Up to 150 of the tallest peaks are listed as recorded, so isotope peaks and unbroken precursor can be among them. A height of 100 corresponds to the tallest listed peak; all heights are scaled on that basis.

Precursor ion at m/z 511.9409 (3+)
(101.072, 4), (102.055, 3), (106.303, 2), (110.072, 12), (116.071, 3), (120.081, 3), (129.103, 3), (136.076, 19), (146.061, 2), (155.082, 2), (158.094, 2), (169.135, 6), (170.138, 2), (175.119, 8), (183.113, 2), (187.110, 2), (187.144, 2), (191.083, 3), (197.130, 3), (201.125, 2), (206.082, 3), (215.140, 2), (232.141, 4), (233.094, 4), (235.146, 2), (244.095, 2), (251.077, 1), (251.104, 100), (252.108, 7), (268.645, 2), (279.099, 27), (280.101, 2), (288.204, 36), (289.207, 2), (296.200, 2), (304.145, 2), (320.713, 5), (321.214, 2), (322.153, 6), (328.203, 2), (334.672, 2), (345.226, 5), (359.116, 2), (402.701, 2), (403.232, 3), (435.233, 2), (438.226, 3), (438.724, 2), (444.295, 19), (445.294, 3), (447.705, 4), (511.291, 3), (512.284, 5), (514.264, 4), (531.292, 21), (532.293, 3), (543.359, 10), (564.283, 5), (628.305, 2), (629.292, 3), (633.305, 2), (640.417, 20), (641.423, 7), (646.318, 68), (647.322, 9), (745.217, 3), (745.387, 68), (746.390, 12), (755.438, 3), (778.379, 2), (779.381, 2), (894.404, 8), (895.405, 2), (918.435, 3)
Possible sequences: {"PSHLESQDPVVLGR": "high, 99%"}
Modifications: none; Chemical formula: C66H108N20O22; Precursor error: +4.0 ppm; Intensity explained: 23%; Bond coverage: 10 of 13; Protein's organism: Saccharomyces cerevisiae; Neutral mass: 1532.801 Da; Termini: one end was not made by the enzyme
What each peak is: 640.417 -> y6, 444.295 -> y4, 110.072 -> immonium H, 543.359 -> y5, 894.404 -> b8, 175.119 -> y1, 641.423 -> y6 isotope, 322.153 -> b3, 320.713 -> y6^2+, 564.283 -> b5, 345.226 -> y3, 447.705 -> b8^2+, 101.072 -> immonium Q, 232.141 -> y2, 445.294 -> y4 isotope, 102.055 -> immonium E, 755.438 -> y7, 633.305 -> b6-18, 895.405 -> b8 isotope, 158.094 -> y1-17, 321.214 -> y6^2+ isotope, 296.200 -> internal PVV, 304.145 -> b3-18, 328.203 -> y3-17, 435.233 -> b4

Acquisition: Derived from Saccharomyces cerevisiae. Recorded for this sample: material: mitochondria; genotype: wild type; method: Orbitrap Exploris 480, DDA positive mode. The digestion used trypsin. Fragmentation was done with HCD.